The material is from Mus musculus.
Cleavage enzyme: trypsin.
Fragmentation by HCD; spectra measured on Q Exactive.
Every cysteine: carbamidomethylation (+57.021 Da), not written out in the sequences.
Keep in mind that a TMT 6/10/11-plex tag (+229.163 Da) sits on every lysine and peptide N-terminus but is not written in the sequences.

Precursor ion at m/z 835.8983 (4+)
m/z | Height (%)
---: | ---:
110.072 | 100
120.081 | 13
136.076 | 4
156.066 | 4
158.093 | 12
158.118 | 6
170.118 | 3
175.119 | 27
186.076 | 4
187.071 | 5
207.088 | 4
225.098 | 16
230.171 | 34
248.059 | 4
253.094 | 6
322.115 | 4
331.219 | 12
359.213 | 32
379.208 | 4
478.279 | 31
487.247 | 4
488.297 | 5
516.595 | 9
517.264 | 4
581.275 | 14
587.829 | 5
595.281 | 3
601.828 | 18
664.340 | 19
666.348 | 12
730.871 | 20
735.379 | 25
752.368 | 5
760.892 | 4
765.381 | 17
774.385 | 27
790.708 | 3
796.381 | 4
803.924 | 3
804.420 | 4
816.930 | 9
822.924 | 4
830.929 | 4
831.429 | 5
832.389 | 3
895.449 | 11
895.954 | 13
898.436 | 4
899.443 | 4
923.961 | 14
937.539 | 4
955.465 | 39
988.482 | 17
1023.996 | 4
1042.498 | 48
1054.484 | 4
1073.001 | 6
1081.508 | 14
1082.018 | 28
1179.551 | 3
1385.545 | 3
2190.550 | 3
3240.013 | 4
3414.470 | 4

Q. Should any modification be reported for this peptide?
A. No reportable modification.

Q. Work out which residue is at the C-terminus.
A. It is arginine (R).

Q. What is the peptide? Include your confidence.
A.
- EPERPVQHEESIEGEADHSGYAGEVGFR (very strong)

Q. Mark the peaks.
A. 110.07 = imm(H); 120.08 = imm(F); 136.08 = imm(Y); 158.09 = y1-NH3; 175.12 = y1; 187.07 = EG internal; 207.09 = HS-H2O internal; 225.10 = HS internal; 230.17 = tag ion; 253.09 = DH internal; 331.22 = a1; 359.21 = b1; 379.21 = y3; 478.28 = y4; 516.60 = b11 3+; 581.28 = y11-H2O 2+; 601.83 = b8 2+; 664.34 = y6; 666.35 = b9 2+; 730.87 = b10 2+; 735.38 = y7; 765.38 = b11-H2O 2+; 774.39 = b11 2+; 830.93 = b12 2+; 831.43 = b12 2+ 13C; 895.45 = b13 2+; 895.95 = b13 2+ 13C; 898.44 = y8; 899.44 = y8 13C; 923.96 = b14 2+; 937.54 = b6; 955.47 = y9; 988.48 = b15 2+; 1024.00 = b16 2+; 1042.50 = y10; 1073.00 = b17-NH3 2+; 1081.51 = b17 2+; 1082.02 = b17 2+ 13C; 1179.55 = y11